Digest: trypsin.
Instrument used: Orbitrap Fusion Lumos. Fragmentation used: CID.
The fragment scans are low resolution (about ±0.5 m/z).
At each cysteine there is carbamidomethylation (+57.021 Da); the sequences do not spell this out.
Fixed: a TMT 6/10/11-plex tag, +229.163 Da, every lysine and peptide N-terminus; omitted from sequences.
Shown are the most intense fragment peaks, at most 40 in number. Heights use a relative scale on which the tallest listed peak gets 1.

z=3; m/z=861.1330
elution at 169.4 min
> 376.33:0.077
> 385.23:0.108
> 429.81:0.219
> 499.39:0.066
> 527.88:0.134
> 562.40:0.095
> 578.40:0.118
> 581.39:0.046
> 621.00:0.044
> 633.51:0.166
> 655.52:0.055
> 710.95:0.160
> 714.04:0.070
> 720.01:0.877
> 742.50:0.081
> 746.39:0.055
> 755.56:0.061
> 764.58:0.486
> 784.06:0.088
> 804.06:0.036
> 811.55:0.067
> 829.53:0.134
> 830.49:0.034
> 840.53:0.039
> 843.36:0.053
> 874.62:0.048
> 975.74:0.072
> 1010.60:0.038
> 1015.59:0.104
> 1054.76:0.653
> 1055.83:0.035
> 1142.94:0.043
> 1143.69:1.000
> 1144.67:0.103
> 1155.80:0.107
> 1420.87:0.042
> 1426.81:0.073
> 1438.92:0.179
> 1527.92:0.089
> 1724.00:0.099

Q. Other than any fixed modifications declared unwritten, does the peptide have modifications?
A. No.

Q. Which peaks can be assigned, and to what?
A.
- y1, 376.33
- y3, 562.40
- y4, 633.51
- y6^2, 429.81
- y8, 1054.76
- y8^2, 527.88
- y9, 1155.80
- y9^2, 578.40
- y11, 1438.92
- y11^2, 720.01
- y12^2, 784.06
- b5, 655.52
- b6, 742.50
- b7, 829.53
- b8, 1015.59
- b9, 1143.69
- b10^2, 621.00
- b11, 1426.81
- b11^2, 714.04
- b12, 1527.92
- b12^2, 764.58
- b14, 1724.00
- b17^2, 1010.60
- y6-18, 840.53
- y11-18, 1420.87
- y11-18^2, 710.95
- b7-18, 811.55
- b12-18^2, 755.56
- b13-18^2, 804.06
- b7 M+1, 830.49
- y8 M+1, 1055.83
- b9 M+1, 1144.67

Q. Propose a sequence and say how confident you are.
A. APSVASSWQPWTPVPQAGEK
Match probability: 0.99
Lower-ranked matches: nothing close

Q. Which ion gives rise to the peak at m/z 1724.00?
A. m/z 1724.00 is b14: the first 14 residues (APSVASSWQPWTPV), charge 1+.

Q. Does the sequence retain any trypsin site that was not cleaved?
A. Missed sites: 0.

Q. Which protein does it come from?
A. Pleckstrin homology domain-containing family A member 2 (PLEKHA2, Q9HB19), residues 347 to 366.